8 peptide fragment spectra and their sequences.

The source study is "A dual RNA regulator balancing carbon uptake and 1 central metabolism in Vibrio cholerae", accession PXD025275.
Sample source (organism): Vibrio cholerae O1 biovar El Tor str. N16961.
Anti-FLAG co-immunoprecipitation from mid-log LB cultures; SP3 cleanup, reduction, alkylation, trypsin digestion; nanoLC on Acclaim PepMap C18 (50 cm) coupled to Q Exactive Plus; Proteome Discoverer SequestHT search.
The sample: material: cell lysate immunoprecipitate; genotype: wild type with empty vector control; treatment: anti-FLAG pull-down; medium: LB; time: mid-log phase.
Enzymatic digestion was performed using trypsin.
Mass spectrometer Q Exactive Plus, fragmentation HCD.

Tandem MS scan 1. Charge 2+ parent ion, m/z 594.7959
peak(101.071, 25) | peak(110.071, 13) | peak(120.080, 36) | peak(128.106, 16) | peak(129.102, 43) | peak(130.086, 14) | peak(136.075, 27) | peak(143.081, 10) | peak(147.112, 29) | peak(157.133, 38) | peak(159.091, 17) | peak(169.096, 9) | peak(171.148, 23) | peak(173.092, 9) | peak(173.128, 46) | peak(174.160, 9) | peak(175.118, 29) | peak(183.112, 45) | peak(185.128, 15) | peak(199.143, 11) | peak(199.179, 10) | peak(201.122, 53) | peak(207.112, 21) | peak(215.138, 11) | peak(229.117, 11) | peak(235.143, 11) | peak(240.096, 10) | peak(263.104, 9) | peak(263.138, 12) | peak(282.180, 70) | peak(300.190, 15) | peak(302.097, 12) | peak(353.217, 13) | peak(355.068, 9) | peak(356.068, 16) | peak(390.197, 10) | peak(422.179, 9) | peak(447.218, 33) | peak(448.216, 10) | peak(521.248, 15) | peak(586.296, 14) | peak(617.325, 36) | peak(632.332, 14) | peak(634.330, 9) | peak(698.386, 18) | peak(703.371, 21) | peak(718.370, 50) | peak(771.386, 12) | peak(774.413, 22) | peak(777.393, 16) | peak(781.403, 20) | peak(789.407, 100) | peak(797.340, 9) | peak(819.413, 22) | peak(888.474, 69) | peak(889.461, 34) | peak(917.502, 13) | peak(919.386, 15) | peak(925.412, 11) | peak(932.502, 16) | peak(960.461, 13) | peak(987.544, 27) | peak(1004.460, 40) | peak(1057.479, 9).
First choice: ALDDAAEQSLR (90%)
Backbone bonds with an ion: 5 of 10
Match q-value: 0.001
Protein's organism: Vibrio cholerae
Ions assigned:
peak(101.071, 25) [immonium Q] | peak(110.071, 13) [n/a] | peak(120.080, 36) [n/a] | peak(128.106, 16) [n/a] | peak(129.102, 43) [n/a] | peak(130.086, 14) [n/a] | peak(136.075, 27) [n/a] | peak(143.081, 10) [n/a] | peak(147.112, 29) [n/a] | peak(157.133, 38) [a2] | peak(159.091, 17) [n/a] | peak(169.096, 9) [n/a] | peak(171.148, 23) [n/a] | peak(173.092, 9) [n/a] | peak(173.128, 46) [n/a] | peak(174.160, 9) [n/a] | peak(175.118, 29) [y1] | peak(183.112, 45) [n/a] | peak(185.128, 15) [b2] | peak(199.143, 11) [n/a] | peak(199.179, 10) [n/a] | peak(201.122, 53) [n/a] | peak(207.112, 21) [n/a] | peak(215.138, 11) [n/a] | peak(229.117, 11) [n/a] | peak(235.143, 11) [n/a] | peak(240.096, 10) [n/a] | peak(263.104, 9) [n/a] | peak(263.138, 12) [n/a] | peak(282.180, 70) [n/a] | peak(300.190, 15) [n/a] | peak(302.097, 12) [n/a] | peak(353.217, 13) [n/a] | peak(355.068, 9) [n/a] | peak(356.068, 16) [n/a] | peak(390.197, 10) [n/a] | peak(422.179, 9) [n/a] | peak(447.218, 33) [n/a] | peak(448.216, 10) [n/a] | peak(521.248, 15) [n/a] | peak(586.296, 14) [n/a] | peak(617.325, 36) [n/a] | peak(632.332, 14) [y5] | peak(634.330, 9) [n/a] | peak(698.386, 18) [n/a] | peak(703.371, 21) [y6] | peak(718.370, 50) [n/a] | peak(771.386, 12) [n/a] | peak(774.413, 22) [y7] | peak(777.393, 16) [n/a] | peak(781.403, 20) [n/a] | peak(789.407, 100) [n/a] | peak(797.340, 9) [n/a] | peak(819.413, 22) [n/a] | peak(888.474, 69) [n/a] | peak(889.461, 34) [n/a] | peak(917.502, 13) [n/a] | peak(919.386, 15) [n/a] | peak(925.412, 11) [n/a] | peak(932.502, 16) [n/a] | peak(960.461, 13) [n/a] | peak(987.544, 27) [n/a] | peak(1004.460, 40) [y9] | peak(1057.479, 9) [n/a].

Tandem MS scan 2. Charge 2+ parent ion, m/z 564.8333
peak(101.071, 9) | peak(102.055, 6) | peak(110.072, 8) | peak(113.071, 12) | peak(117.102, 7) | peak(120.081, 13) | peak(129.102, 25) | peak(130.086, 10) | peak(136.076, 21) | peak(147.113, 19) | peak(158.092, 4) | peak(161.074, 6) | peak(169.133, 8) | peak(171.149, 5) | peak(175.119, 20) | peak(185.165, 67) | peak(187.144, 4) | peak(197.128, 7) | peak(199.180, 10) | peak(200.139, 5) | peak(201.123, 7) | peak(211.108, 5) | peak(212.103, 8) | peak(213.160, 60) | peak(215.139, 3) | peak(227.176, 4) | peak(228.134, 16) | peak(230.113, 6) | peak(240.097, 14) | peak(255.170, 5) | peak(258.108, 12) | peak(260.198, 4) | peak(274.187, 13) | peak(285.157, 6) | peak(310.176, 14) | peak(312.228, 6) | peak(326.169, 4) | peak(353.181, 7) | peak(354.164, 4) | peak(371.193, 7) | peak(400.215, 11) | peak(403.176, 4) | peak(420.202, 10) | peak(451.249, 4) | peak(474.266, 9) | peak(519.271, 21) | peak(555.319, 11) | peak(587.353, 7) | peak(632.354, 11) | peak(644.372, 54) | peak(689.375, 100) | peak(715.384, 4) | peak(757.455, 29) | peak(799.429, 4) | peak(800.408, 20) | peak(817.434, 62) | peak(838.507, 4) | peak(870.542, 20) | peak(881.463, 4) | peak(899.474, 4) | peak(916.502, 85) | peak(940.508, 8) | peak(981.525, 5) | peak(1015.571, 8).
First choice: IVVQGIVNMR (99%)
Backbone bonds with an ion: 8 of 9
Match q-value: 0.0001
Protein's organism: Vibrio cholerae
Ions assigned:
peak(101.071, 9) [immonium Q] | peak(102.055, 6) [n/a] | peak(110.072, 8) [n/a] | peak(113.071, 12) [n/a] | peak(117.102, 7) [n/a] | peak(120.081, 13) [n/a] | peak(129.102, 25) [n/a] | peak(130.086, 10) [n/a] | peak(136.076, 21) [n/a] | peak(147.113, 19) [n/a] | peak(158.092, 4) [y1-17] | peak(161.074, 6) [n/a] | peak(169.133, 8) [n/a] | peak(171.149, 5) [n/a] | peak(175.119, 20) [y1] | peak(185.165, 67) [a2] | peak(187.144, 4) [n/a] | peak(197.128, 7) [n/a] | peak(199.180, 10) [n/a] | peak(200.139, 5) [int(VQ-28)] | peak(201.123, 7) [n/a] | peak(211.108, 5) [n/a] | peak(212.103, 8) [n/a] | peak(213.160, 60) [b2] | peak(215.139, 3) [n/a] | peak(227.176, 4) [n/a] | peak(228.134, 16) [int(VQ)] | peak(230.113, 6) [n/a] | peak(240.097, 14) [n/a] | peak(255.170, 5) [n/a] | peak(258.108, 12) [n/a] | peak(260.198, 4) [n/a] | peak(274.187, 13) [n/a] | peak(285.157, 6) [int(VQG)] | peak(310.176, 14) [n/a] | peak(312.228, 6) [b3] | peak(326.169, 4) [n/a] | peak(353.181, 7) [n/a] | peak(354.164, 4) [n/a] | peak(371.193, 7) [n/a] | peak(400.215, 11) [n/a] | peak(403.176, 4) [y3-17] | peak(420.202, 10) [y3] | peak(451.249, 4) [n/a] | peak(474.266, 9) [n/a] | peak(519.271, 21) [y4] | peak(555.319, 11) [n/a] | peak(587.353, 7) [n/a] | peak(632.354, 11) [y5] | peak(644.372, 54) [n/a] | peak(689.375, 100) [y6] | peak(715.384, 4) [n/a] | peak(757.455, 29) [n/a] | peak(799.429, 4) [n/a] | peak(800.408, 20) [y7-17] | peak(817.434, 62) [y7] | peak(838.507, 4) [n/a] | peak(870.542, 20) [n/a] | peak(881.463, 4) [n/a] | peak(899.474, 4) [y8-17] | peak(916.502, 85) [y8] | peak(940.508, 8) [n/a] | peak(981.525, 5) [n/a] | peak(1015.571, 8) [y9].

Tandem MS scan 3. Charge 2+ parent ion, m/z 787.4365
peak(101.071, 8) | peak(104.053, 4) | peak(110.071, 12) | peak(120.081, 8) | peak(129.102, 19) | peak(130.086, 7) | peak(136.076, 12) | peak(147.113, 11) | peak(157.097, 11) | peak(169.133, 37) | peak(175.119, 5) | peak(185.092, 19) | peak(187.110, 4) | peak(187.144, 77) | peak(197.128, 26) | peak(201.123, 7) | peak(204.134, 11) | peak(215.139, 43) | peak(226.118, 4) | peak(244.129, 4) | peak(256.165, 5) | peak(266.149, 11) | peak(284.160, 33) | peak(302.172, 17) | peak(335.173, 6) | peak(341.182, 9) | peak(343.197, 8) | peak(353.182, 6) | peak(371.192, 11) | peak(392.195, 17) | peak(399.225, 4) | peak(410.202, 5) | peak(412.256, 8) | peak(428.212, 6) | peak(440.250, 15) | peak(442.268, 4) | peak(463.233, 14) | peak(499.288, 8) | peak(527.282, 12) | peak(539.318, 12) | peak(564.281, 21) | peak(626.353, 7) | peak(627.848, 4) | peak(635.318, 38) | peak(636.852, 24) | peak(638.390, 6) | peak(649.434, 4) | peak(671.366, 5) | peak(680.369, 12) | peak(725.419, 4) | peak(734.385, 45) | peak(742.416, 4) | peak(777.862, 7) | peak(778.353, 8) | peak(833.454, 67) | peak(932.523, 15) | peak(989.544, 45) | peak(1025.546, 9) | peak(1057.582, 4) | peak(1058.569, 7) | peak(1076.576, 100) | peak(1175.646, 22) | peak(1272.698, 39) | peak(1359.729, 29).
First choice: TISPVSGVVVATAGMGK (99%)
Backbone bonds with an ion: 15 of 16
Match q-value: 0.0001
Protein's organism: Vibrio cholerae
Ions assigned:
peak(101.071, 8) [n/a] | peak(104.053, 4) [immonium M] | peak(110.071, 12) [n/a] | peak(120.081, 8) [n/a] | peak(129.102, 19) [y1-18] | peak(130.086, 7) [y1-17] | peak(136.076, 12) [n/a] | peak(147.113, 11) [y1] | peak(157.097, 11) [int(GV)] | peak(169.133, 37) [n/a] | peak(175.119, 5) [n/a] | peak(185.092, 19) [int(SP)] | peak(187.110, 4) [y2-17] | peak(187.144, 77) [a2] | peak(197.128, 26) [b2-18] | peak(201.123, 7) [int(IS)] | peak(204.134, 11) [y2] | peak(215.139, 43) [b2] | peak(226.118, 4) [int(VSG-18)] | peak(244.129, 4) [int(VSG)] | peak(256.165, 5) [int(GVV)] | peak(266.149, 11) [n/a] | peak(284.160, 33) [b3-18] | peak(302.172, 17) [b3] | peak(335.173, 6) [y3] | peak(341.182, 9) [int(PVSG)] | peak(343.197, 8) [int(VSGV)] | peak(353.182, 6) [n/a] | peak(371.192, 11) [int(SPVS)] | peak(392.195, 17) [y4] | peak(399.225, 4) [b4] | peak(410.202, 5) [n/a] | peak(412.256, 8) [n/a] | peak(428.212, 6) [n/a] | peak(440.250, 15) [int(PVSGV)] | peak(442.268, 4) [n/a] | peak(463.233, 14) [y5] | peak(499.288, 8) [n/a] | peak(527.282, 12) [n/a] | peak(539.318, 12) [int(PVSGVV)] | peak(564.281, 21) [y6] | peak(626.353, 7) [n/a] | peak(627.848, 4) [y14-18(2+)] | peak(635.318, 38) [y7] | peak(636.852, 24) [y14(2+)] | peak(638.390, 6) [n/a] | peak(649.434, 4) [n/a] | peak(671.366, 5) [y15-18(2+)] | peak(680.369, 12) [y15(2+)] | peak(725.419, 4) [n/a] | peak(734.385, 45) [y8] | peak(742.416, 4) [n/a] | peak(777.862, 7) [n/a] | peak(778.353, 8) [n/a] | peak(833.454, 67) [y9] | peak(932.523, 15) [y10] | peak(989.544, 45) [y11] | peak(1025.546, 9) [n/a] | peak(1057.582, 4) [n/a] | peak(1058.569, 7) [y12-18] | peak(1076.576, 100) [y12] | peak(1175.646, 22) [y13] | peak(1272.698, 39) [y14] | peak(1359.729, 29) [y15].

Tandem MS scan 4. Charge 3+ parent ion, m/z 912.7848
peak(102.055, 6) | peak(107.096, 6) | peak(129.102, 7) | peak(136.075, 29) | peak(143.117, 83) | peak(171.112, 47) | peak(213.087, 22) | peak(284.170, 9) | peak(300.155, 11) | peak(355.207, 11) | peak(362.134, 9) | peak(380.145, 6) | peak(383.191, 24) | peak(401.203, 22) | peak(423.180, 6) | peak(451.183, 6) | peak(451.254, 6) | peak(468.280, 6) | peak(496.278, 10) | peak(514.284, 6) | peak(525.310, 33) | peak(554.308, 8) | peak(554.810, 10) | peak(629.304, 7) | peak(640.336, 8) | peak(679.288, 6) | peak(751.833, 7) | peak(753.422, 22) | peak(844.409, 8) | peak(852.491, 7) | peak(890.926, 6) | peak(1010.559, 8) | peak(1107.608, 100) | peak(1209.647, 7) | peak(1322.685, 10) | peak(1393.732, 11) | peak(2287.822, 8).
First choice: GIETLDYTAYTDANTPGTVIDGIAHK (99%)
Backbone bonds with an ion: 15 of 25
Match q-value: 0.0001
Protein's organism: Vibrio cholerae
Ions assigned:
peak(102.055, 6) [immonium E] | peak(107.096, 6) [n/a] | peak(129.102, 7) [y1-18] | peak(136.075, 29) [immonium Y] | peak(143.117, 83) [a2] | peak(171.112, 47) [b2] | peak(213.087, 22) [n/a] | peak(284.170, 9) [y2] | peak(300.155, 11) [b3] | peak(355.207, 11) [y3] | peak(362.134, 9) [int(DYT-18)] | peak(380.145, 6) [int(DYT)] | peak(383.191, 24) [b4-18] | peak(401.203, 22) [b4] | peak(423.180, 6) [n/a] | peak(451.183, 6) [int(DYTA)] | peak(451.254, 6) [n/a] | peak(468.280, 6) [int(PGTVI)] | peak(496.278, 10) [b5-18] | peak(514.284, 6) [b5] | peak(525.310, 33) [y5] | peak(554.308, 8) [y11(2+)] | peak(554.810, 10) [y11(2+) 13C] | peak(629.304, 7) [b6] | peak(640.336, 8) [y6] | peak(679.288, 6) [n/a] | peak(751.833, 7) [n/a] | peak(753.422, 22) [y7] | peak(844.409, 8) [n/a] | peak(852.491, 7) [y8] | peak(890.926, 6) [n/a] | peak(1010.559, 8) [y10] | peak(1107.608, 100) [y11] | peak(1209.647, 7) [n/a] | peak(1322.685, 10) [y13] | peak(1393.732, 11) [y14] | peak(2287.822, 8) [n/a].

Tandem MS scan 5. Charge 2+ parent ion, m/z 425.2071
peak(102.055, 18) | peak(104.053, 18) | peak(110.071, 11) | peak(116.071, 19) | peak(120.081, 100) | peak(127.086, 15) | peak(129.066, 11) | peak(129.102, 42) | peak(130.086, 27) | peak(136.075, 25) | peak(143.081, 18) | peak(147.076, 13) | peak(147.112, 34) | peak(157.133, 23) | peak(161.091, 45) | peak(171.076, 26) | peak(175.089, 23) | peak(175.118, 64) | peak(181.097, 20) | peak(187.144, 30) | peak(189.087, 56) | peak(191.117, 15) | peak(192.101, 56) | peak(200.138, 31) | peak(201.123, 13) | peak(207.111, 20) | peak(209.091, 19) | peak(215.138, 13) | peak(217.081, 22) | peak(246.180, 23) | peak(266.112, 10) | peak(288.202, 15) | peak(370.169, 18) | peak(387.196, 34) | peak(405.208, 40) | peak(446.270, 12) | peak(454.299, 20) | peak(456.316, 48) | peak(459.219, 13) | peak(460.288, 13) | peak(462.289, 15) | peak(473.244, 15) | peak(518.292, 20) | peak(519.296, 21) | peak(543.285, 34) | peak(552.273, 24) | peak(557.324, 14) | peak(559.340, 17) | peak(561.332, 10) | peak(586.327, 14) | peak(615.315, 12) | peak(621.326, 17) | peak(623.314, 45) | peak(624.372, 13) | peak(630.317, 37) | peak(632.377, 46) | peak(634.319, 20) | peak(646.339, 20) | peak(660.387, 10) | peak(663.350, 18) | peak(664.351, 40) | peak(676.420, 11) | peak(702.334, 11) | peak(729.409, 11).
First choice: EPAFTER (95%)
Backbone bonds with an ion: 4 of 6
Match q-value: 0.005
Protein's organism: Vibrio cholerae
Ions assigned:
peak(102.055, 18) [a1] | peak(104.053, 18) [n/a] | peak(110.071, 11) [n/a] | peak(116.071, 19) [n/a] | peak(120.081, 100) [immonium F] | peak(127.086, 15) [n/a] | peak(129.066, 11) [n/a] | peak(129.102, 42) [n/a] | peak(130.086, 27) [n/a] | peak(136.075, 25) [n/a] | peak(143.081, 18) [n/a] | peak(147.076, 13) [n/a] | peak(147.112, 34) [n/a] | peak(157.133, 23) [n/a] | peak(161.091, 45) [n/a] | peak(171.076, 26) [n/a] | peak(175.089, 23) [n/a] | peak(175.118, 64) [y1] | peak(181.097, 20) [n/a] | peak(187.144, 30) [n/a] | peak(189.087, 56) [n/a] | peak(191.117, 15) [n/a] | peak(192.101, 56) [n/a] | peak(200.138, 31) [n/a] | peak(201.123, 13) [n/a] | peak(207.111, 20) [n/a] | peak(209.091, 19) [b2-18] | peak(215.138, 13) [n/a] | peak(217.081, 22) [n/a] | peak(246.180, 23) [n/a] | peak(266.112, 10) [n/a] | peak(288.202, 15) [n/a] | peak(370.169, 18) [n/a] | peak(387.196, 34) [y3-18] | peak(405.208, 40) [y3] | peak(446.270, 12) [n/a] | peak(454.299, 20) [n/a] | peak(456.316, 48) [n/a] | peak(459.219, 13) [n/a] | peak(460.288, 13) [n/a] | peak(462.289, 15) [n/a] | peak(473.244, 15) [n/a] | peak(518.292, 20) [n/a] | peak(519.296, 21) [n/a] | peak(543.285, 34) [n/a] | peak(552.273, 24) [y4] | peak(557.324, 14) [n/a] | peak(559.340, 17) [n/a] | peak(561.332, 10) [n/a] | peak(586.327, 14) [n/a] | peak(615.315, 12) [n/a] | peak(621.326, 17) [n/a] | peak(623.314, 45) [y5] | peak(624.372, 13) [n/a] | peak(630.317, 37) [n/a] | peak(632.377, 46) [n/a] | peak(634.319, 20) [n/a] | peak(646.339, 20) [n/a] | peak(660.387, 10) [n/a] | peak(663.350, 18) [n/a] | peak(664.351, 40) [n/a] | peak(676.420, 11) [n/a] | peak(702.334, 11) [n/a] | peak(729.409, 11) [n/a].

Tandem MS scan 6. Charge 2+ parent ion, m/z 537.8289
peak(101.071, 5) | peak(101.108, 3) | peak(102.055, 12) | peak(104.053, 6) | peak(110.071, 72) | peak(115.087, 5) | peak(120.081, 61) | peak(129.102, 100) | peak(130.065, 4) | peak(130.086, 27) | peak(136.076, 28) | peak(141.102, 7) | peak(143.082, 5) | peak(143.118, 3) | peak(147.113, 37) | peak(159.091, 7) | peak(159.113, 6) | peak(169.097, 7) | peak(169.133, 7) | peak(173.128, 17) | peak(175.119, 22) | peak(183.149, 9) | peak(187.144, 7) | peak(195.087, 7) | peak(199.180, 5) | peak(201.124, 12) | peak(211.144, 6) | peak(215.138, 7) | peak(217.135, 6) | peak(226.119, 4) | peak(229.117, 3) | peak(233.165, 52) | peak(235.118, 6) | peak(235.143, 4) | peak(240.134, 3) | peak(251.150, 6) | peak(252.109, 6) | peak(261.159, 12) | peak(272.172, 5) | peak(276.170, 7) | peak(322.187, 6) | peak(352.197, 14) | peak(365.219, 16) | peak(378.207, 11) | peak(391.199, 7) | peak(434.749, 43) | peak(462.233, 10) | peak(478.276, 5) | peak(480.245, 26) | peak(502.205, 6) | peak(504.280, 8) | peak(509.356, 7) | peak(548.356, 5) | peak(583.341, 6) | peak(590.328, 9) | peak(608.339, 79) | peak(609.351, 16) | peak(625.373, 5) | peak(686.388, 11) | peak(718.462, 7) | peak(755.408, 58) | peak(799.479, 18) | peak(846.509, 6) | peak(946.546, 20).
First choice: KFLNQVGIR (90%)
Backbone bonds with an ion: 4 of 8
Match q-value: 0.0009
Protein's organism: Vibrio cholerae
Ions assigned:
peak(101.071, 5) [immonium Q] | peak(101.108, 3) [a1] | peak(102.055, 12) [n/a] | peak(104.053, 6) [n/a] | peak(110.071, 72) [n/a] | peak(115.087, 5) [n/a] | peak(120.081, 61) [immonium F] | peak(129.102, 100) [n/a] | peak(130.065, 4) [n/a] | peak(130.086, 27) [n/a] | peak(136.076, 28) [n/a] | peak(141.102, 7) [n/a] | peak(143.082, 5) [n/a] | peak(143.118, 3) [n/a] | peak(147.113, 37) [n/a] | peak(159.091, 7) [n/a] | peak(159.113, 6) [n/a] | peak(169.097, 7) [n/a] | peak(169.133, 7) [n/a] | peak(173.128, 17) [n/a] | peak(175.119, 22) [y1] | peak(183.149, 9) [n/a] | peak(187.144, 7) [n/a] | peak(195.087, 7) [n/a] | peak(199.180, 5) [n/a] | peak(201.124, 12) [n/a] | peak(211.144, 6) [n/a] | peak(215.138, 7) [n/a] | peak(217.135, 6) [n/a] | peak(226.119, 4) [n/a] | peak(229.117, 3) [n/a] | peak(233.165, 52) [n/a] | peak(235.118, 6) [n/a] | peak(235.143, 4) [n/a] | peak(240.134, 3) [n/a] | peak(251.150, 6) [n/a] | peak(252.109, 6) [n/a] | peak(261.159, 12) [n/a] | peak(272.172, 5) [n/a] | peak(276.170, 7) [b2] | peak(322.187, 6) [n/a] | peak(352.197, 14) [n/a] | peak(365.219, 16) [n/a] | peak(378.207, 11) [n/a] | peak(391.199, 7) [n/a] | peak(434.749, 43) [n/a] | peak(462.233, 10) [n/a] | peak(478.276, 5) [n/a] | peak(480.245, 26) [n/a] | peak(502.205, 6) [n/a] | peak(504.280, 8) [n/a] | peak(509.356, 7) [n/a] | peak(548.356, 5) [n/a] | peak(583.341, 6) [n/a] | peak(590.328, 9) [n/a] | peak(608.339, 79) [n/a] | peak(609.351, 16) [n/a] | peak(625.373, 5) [n/a] | peak(686.388, 11) [y6] | peak(718.462, 7) [n/a] | peak(755.408, 58) [n/a] | peak(799.479, 18) [y7] | peak(846.509, 6) [n/a] | peak(946.546, 20) [y8].

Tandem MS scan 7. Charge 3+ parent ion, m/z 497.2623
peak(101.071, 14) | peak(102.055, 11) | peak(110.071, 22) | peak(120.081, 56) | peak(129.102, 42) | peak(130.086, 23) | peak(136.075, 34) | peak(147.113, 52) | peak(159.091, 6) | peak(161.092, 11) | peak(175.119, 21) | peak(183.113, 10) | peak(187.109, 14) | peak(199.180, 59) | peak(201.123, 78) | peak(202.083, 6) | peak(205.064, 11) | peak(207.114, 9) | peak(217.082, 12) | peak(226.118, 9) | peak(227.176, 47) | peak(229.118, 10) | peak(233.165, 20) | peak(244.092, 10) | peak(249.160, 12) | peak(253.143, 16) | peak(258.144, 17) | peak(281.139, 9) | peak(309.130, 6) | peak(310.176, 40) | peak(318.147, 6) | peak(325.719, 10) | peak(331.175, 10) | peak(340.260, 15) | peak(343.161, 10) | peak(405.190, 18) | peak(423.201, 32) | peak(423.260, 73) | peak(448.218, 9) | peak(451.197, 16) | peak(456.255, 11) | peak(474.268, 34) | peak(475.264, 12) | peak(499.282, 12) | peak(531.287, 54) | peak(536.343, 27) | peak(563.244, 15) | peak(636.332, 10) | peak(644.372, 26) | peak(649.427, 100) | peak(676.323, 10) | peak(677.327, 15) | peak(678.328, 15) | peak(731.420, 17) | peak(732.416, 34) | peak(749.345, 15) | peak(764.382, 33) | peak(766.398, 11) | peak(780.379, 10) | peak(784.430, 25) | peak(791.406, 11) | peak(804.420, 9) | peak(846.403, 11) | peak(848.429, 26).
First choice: GDVSGLIGM(+15.99)IGPTTR (90%)
Backbone bonds with an ion: 6 of 14
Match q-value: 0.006
Protein's organism: Vibrio cholerae
Ions assigned:
peak(101.071, 14) [n/a] | peak(102.055, 11) [n/a] | peak(110.071, 22) [n/a] | peak(120.081, 56) [n/a] | peak(129.102, 42) [n/a] | peak(130.086, 23) [n/a] | peak(136.075, 34) [n/a] | peak(147.113, 52) [n/a] | peak(159.091, 6) [n/a] | peak(161.092, 11) [n/a] | peak(175.119, 21) [y1] | peak(183.113, 10) [n/a] | peak(187.109, 14) [n/a] | peak(199.180, 59) [n/a] | peak(201.123, 78) [n/a] | peak(202.083, 6) [n/a] | peak(205.064, 11) [n/a] | peak(207.114, 9) [n/a] | peak(217.082, 12) [n/a] | peak(226.118, 9) [n/a] | peak(227.176, 47) [n/a] | peak(229.118, 10) [n/a] | peak(233.165, 20) [n/a] | peak(244.092, 10) [n/a] | peak(249.160, 12) [n/a] | peak(253.143, 16) [n/a] | peak(258.144, 17) [n/a] | peak(281.139, 9) [n/a] | peak(309.130, 6) [n/a] | peak(310.176, 40) [n/a] | peak(318.147, 6) [n/a] | peak(325.719, 10) [n/a] | peak(331.175, 10) [n/a] | peak(340.260, 15) [n/a] | peak(343.161, 10) [n/a] | peak(405.190, 18) [n/a] | peak(423.201, 32) [n/a] | peak(423.260, 73) [n/a] | peak(448.218, 9) [n/a] | peak(451.197, 16) [n/a] | peak(456.255, 11) [y4-18] | peak(474.268, 34) [y4] | peak(475.264, 12) [n/a] | peak(499.282, 12) [n/a] | peak(531.287, 54) [y5] | peak(536.343, 27) [n/a] | peak(563.244, 15) [n/a] | peak(636.332, 10) [n/a] | peak(644.372, 26) [y6] | peak(649.427, 100) [n/a] | peak(676.323, 10) [n/a] | peak(677.327, 15) [n/a] | peak(678.328, 15) [n/a] | peak(731.420, 17) [n/a] | peak(732.416, 34) [n/a] | peak(749.345, 15) [n/a] | peak(764.382, 33) [n/a] | peak(766.398, 11) [n/a] | peak(780.379, 10) [n/a] | peak(784.430, 25) [y8-64] | peak(791.406, 11) [y7] | peak(804.420, 9) [n/a] | peak(846.403, 11) [b9] | peak(848.429, 26) [y8].

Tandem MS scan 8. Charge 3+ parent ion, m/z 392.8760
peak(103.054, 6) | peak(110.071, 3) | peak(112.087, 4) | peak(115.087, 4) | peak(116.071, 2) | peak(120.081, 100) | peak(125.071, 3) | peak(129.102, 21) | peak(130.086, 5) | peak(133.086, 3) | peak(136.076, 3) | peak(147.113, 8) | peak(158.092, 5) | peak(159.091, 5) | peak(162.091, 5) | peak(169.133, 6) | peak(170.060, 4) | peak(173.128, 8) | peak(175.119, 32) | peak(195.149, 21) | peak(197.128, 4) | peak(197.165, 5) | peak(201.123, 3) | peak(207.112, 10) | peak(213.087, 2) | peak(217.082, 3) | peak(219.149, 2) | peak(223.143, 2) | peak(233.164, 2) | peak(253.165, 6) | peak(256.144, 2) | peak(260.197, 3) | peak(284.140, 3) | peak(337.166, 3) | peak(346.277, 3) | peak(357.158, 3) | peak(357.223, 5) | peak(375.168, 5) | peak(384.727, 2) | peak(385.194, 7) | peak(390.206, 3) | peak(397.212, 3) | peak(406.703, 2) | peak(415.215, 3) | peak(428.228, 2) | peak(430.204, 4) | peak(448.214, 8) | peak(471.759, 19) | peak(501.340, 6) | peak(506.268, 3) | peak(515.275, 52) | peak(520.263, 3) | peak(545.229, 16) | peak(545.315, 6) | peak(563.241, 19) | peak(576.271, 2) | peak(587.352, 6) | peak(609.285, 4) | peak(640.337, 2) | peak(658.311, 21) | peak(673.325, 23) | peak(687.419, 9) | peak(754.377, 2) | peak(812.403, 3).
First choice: FSIRPGENTR (99%)
Backbone bonds with an ion: 7 of 9
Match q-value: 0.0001
Protein's organism: Vibrio cholerae
Ions assigned:
peak(103.054, 6) [n/a] | peak(110.071, 3) [n/a] | peak(112.087, 4) [immonium R-17] | peak(115.087, 4) [n/a] | peak(116.071, 2) [n/a] | peak(120.081, 100) [immonium F] | peak(125.071, 3) [n/a] | peak(129.102, 21) [n/a] | peak(130.086, 5) [n/a] | peak(133.086, 3) [n/a] | peak(136.076, 3) [n/a] | peak(147.113, 8) [n/a] | peak(158.092, 5) [y1-17] | peak(159.091, 5) [n/a] | peak(162.091, 5) [n/a] | peak(169.133, 6) [n/a] | peak(170.060, 4) [n/a] | peak(173.128, 8) [int(SI-28)] | peak(175.119, 32) [y1] | peak(195.149, 21) [n/a] | peak(197.128, 4) [n/a] | peak(197.165, 5) [n/a] | peak(201.123, 3) [int(SI)] | peak(207.112, 10) [a2] | peak(213.087, 2) [n/a] | peak(217.082, 3) [n/a] | peak(219.149, 2) [n/a] | peak(223.143, 2) [n/a] | peak(233.164, 2) [n/a] | peak(253.165, 6) [n/a] | peak(256.144, 2) [n/a] | peak(260.197, 3) [n/a] | peak(284.140, 3) [n/a] | peak(337.166, 3) [y6(2+)] | peak(346.277, 3) [n/a] | peak(357.158, 3) [n/a] | peak(357.223, 5) [int(SIR)] | peak(375.168, 5) [n/a] | peak(384.727, 2) [n/a] | peak(385.194, 7) [n/a] | peak(390.206, 3) [y3] | peak(397.212, 3) [n/a] | peak(406.703, 2) [y7-17(2+)] | peak(415.215, 3) [y7(2+)] | peak(428.228, 2) [n/a] | peak(430.204, 4) [n/a] | peak(448.214, 8) [n/a] | peak(471.759, 19) [y8(2+)] | peak(501.340, 6) [n/a] | peak(506.268, 3) [y9-18(2+)] | peak(515.275, 52) [y9(2+)] | peak(520.263, 3) [n/a] | peak(545.229, 16) [n/a] | peak(545.315, 6) [n/a] | peak(563.241, 19) [n/a] | peak(576.271, 2) [y5] | peak(587.352, 6) [n/a] | peak(609.285, 4) [n/a] | peak(640.337, 2) [n/a] | peak(658.311, 21) [n/a] | peak(673.325, 23) [y6] | peak(687.419, 9) [n/a] | peak(754.377, 2) [n/a] | peak(812.403, 3) [y7-17].